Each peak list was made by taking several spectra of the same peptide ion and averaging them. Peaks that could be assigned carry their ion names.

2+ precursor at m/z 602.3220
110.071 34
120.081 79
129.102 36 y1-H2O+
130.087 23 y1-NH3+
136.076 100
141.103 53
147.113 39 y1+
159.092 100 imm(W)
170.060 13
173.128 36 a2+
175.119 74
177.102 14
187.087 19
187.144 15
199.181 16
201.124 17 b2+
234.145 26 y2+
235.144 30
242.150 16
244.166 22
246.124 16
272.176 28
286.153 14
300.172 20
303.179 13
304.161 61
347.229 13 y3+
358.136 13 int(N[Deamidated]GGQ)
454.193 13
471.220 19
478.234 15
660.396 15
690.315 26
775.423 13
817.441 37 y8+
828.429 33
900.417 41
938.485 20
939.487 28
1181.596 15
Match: LSWN[Deamidated]GGQLISK, almost certain
Modifications: deamidation on N4; Elemental formula: C54H86N14O17; Theoretical neutral mass: 1202.6295 Da; Backbone bonds with an ion: 5 of 10

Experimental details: Organism(s): Escherichia coli. Fragmentation mode: HCD.